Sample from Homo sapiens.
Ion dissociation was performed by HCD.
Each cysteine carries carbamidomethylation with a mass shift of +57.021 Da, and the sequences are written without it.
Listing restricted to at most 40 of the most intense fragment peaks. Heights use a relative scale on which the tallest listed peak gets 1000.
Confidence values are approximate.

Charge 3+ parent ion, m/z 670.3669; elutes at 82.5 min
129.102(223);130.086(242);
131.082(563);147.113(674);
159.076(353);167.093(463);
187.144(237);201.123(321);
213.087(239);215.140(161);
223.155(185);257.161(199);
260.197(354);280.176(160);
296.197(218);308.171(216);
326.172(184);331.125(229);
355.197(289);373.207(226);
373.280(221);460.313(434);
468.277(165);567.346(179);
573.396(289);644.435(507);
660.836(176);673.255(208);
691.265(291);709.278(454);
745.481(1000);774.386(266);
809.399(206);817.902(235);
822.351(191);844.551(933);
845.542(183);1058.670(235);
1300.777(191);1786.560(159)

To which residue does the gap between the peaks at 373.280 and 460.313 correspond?
The distance between the peaks is 87.033, which fits the residue mass of serine (S), 87.032.

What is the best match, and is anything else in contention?
SAGDYGSAIETLVTAISLIK (secure)

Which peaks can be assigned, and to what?
y1 = 147.113, y2 = 260.197, y3 = 373.280, y3^2 = 187.144, y4 = 460.313, y5 = 573.396, y6 = 644.435, y7 = 745.481, y8 = 844.551, b2 = 159.076, b4 = 331.125, b8 = 709.278, y1-H2O = 129.102, y1-NH3 = 130.086, b8-H2O = 691.265, a2 = 131.082, internal-VT = 201.123, internal-TL = 215.140, internal-TAIS = 373.207

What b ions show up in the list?
b2, b4 and b8.